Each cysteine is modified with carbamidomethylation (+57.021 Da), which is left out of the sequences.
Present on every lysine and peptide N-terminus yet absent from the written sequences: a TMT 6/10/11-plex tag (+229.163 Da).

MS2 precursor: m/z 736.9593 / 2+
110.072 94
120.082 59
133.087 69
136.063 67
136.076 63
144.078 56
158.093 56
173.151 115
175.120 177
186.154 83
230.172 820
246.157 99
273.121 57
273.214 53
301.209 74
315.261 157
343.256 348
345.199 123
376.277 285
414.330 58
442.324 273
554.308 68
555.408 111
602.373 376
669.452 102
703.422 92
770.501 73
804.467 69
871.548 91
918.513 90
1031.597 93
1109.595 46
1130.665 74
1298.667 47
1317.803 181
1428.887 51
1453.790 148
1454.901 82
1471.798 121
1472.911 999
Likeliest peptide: LVLNTTPEK (very strong)
PTMs: only the fixed ones
Molecular formula: C61[13C]8H119N13[15N]2O19
Calculated mass: 1471.9016 Da
Error: +1.7 ppm
Intensity explained: 67%
Backbone bonds with an ion: 7 of 8
Protein match: CoA transferase subunit A (H16_A1331, Q0KC00)
Observed mass: 1471.904 Da
Explained peaks:
y1 +K: 376.277
y3 +PE: 602.373
y4 +T: 703.422
y5 +T: 804.467
y6 +N: 918.513
y7 +L: 1031.597
y8 +V: 1130.665
b1 +L: 343.256
b2 +V: 442.324
b3 +L: 555.408
b4 +N: 669.452
b5 +T: 770.501
b6 +T: 871.548
a1: 315.261
a2: 414.330
parent: 1472.911
whole tag: 230.172

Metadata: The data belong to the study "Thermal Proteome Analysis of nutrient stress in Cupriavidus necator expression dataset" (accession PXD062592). Taxonomy: Cupriavidus necator H16. Conditions of this sample: strain: H16; material: cells. The peptides come from proteins digested with trypsin. The mass spectrometer used for acquisition was Q Exactive. Fragment peaks have been charge-reduced to 1+ wherever their charge could be determined.